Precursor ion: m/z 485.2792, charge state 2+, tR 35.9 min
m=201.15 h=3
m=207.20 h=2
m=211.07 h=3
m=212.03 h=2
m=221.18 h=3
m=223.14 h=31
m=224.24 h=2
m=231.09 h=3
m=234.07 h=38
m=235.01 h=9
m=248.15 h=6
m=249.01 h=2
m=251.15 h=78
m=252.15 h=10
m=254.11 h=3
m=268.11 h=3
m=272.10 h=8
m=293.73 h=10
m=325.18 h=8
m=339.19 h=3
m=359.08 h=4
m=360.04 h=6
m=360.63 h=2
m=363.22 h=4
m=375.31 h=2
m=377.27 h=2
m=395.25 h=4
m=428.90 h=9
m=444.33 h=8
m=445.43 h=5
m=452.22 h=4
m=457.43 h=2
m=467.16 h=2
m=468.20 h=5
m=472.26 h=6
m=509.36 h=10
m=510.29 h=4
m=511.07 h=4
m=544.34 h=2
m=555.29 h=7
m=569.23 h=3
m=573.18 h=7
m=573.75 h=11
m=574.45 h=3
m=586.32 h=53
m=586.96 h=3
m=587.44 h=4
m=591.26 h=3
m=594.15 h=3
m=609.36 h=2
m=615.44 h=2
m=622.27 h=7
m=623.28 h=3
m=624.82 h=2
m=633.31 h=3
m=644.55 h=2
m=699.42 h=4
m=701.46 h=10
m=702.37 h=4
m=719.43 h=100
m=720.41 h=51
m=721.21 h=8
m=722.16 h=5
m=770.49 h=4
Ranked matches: {"LHPLGGFTK": "99%"}
Mass error: -0.5 ppm; Explained intensity: 51%; Cleavages seen: 7 of 8
Annotated peaks:
- 223.14: a2
- 248.15: y2
- 251.15: b2
- 395.25: y3
- 428.90: y8++
- 452.22: y4
- 509.36: y5
- 510.29: y5 M+1
- 622.27: y6
- 623.28: y6 M+1
- 701.46: y7-H2O
- 719.43: y7
- 720.41: y7 M+1

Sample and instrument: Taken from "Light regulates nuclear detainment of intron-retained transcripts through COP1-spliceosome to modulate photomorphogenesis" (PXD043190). The sample originates from Arabidopsis thaliana. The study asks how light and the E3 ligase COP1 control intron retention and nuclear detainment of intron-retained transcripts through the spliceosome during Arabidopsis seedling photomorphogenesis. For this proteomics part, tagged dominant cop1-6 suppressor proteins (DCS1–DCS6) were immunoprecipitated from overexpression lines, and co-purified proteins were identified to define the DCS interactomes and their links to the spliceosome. Conditions of this sample: genotype: DCS5 overexpression (YFP tag); treatment: immunoprecipitation bait DCS5 (YFP tag). Proteins were proteolysed with trypsin. The peptide ions were fragmented by HCD; the mass spectrometer was Orbitrap Fusion. Fragment tolerance: 0.5 m/z.